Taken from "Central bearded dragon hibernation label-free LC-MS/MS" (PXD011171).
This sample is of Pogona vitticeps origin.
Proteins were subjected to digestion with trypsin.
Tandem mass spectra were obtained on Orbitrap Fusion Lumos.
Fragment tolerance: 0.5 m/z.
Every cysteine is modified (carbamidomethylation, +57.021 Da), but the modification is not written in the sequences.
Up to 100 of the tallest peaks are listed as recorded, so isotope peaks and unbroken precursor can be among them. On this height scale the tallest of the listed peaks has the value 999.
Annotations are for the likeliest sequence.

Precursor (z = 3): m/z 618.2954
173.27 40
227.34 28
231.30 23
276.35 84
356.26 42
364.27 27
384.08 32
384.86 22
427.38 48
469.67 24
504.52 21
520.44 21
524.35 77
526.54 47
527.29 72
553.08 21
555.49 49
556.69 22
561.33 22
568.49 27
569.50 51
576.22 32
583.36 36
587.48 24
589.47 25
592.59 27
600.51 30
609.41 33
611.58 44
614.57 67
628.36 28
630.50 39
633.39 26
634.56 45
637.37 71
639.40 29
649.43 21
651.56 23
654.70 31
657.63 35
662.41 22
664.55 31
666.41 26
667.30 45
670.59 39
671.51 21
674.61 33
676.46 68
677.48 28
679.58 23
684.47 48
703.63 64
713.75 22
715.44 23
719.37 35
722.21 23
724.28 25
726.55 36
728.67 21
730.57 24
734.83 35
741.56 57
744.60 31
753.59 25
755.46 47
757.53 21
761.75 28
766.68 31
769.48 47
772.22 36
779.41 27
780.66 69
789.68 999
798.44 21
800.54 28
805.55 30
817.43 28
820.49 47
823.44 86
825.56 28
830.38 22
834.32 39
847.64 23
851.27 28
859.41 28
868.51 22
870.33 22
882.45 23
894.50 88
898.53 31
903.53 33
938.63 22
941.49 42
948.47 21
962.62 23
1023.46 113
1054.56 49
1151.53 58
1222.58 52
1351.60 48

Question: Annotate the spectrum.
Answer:
276.35 b2
364.27 y3
524.35 y4
637.37 y5
789.68 y13^2+
823.44 y6
830.38 b7
894.50 y7
1023.46 y8
1151.53 y9
1222.58 y10
1351.60 y11

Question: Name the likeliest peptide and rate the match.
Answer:
1. FKPEEAKEAWLCGCK (confidence 99%)

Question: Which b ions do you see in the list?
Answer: b2 and b7.

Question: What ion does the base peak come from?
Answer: The peak at m/z 789.68 is assigned to y13^2+, which represents the last 13 residues (PEEAKEAWLCGCK), charge 2+.

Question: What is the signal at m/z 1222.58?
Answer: m/z 1222.58 corresponds to y10, i.e. the last 10 residues (AKEAWLCGCK), charge 1+.